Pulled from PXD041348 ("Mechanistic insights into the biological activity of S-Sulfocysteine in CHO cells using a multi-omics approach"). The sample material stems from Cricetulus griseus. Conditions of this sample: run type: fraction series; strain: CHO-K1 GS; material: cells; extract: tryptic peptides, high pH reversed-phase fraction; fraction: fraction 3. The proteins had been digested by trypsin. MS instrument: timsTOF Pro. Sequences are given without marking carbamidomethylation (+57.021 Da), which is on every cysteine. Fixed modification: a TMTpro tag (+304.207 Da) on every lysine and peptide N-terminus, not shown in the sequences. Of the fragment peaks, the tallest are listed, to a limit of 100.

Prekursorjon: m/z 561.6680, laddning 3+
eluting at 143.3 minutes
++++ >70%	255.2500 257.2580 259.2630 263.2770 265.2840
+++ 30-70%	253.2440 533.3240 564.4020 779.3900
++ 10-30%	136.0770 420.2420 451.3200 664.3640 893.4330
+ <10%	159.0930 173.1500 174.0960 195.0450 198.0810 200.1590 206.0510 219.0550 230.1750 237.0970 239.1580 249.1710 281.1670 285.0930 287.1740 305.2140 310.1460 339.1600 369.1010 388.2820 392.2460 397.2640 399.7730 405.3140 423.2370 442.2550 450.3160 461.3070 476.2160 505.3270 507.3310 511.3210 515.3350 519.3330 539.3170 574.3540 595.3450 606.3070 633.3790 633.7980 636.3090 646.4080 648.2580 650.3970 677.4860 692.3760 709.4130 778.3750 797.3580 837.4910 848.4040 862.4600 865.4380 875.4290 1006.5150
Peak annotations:
| m/z | ion |
|---|---|
| 451.3200 | y(1) +K |
| 564.4020 | y(2) +L |
| 677.4860 | y(3) +I |
| 420.2420 | b(1) +D |
| 533.3240 | b(2) +I |
| 664.3640 | b(3) +M |
| 779.3900 | b(4) +D |
| 893.4330 | b(5) +N |
| 1006.5150 | b(6) +L |
| 875.4290 | b(5)-H2O |
| 392.2460 | a(1) |
| 505.3270 | a(2) |
| 865.4380 | a(5) |
| 305.2140 | tag ion |
Plausible peptides:
- DIMDNLILK, probability 99%
Elemental formula: C63[13C]14H133N13[15N]4O21S
Precursor error: -6.6 ppm
Explained intensity: 26%
Measured neutral mass: 1681.982 Da